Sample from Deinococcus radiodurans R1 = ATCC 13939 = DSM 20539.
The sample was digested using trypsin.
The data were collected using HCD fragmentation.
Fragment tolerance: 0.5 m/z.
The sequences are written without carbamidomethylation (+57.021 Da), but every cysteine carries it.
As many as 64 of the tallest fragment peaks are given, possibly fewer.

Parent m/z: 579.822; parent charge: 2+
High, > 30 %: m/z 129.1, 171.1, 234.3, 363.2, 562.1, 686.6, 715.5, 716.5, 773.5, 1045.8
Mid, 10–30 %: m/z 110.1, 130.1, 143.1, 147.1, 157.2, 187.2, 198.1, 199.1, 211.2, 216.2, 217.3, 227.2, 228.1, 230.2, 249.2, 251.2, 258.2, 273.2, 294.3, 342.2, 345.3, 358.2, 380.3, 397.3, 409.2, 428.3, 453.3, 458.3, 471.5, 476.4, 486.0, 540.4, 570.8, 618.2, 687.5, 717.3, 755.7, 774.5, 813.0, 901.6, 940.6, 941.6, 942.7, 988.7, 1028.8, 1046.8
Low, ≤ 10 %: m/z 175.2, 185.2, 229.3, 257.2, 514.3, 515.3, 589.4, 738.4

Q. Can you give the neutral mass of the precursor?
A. 1157.629 Da, i.e. (m/z − 1.00728) × 2.

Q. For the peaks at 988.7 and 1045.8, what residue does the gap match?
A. Taking the difference yields 57.1, in agreement with glycine (G), residue mass 57.0.

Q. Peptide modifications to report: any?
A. No.

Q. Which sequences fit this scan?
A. LGSQSPLIESK
Estimated confidence: 0.99

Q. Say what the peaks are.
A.
129.1  y1-H2O
143.1  a2
147.1  y1
171.1  b2
230.2  a3
234.3  y2
258.2  b3
345.3  y3-H2O
358.2  a4
363.2  y3
476.4  y4
570.8  parent-H2O^2
589.4  y5
686.6  y6
687.5  y6 isotope
773.5  y7
774.5  y7 isotope
901.6  y8
988.7  y9
1045.8  y10
1046.8  y10 isotope

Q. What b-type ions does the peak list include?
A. b2 and b3.

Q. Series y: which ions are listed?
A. y1, y2, y3, y4, y5, y6, y7, y8, y9 and y10.

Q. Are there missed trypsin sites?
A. Zero.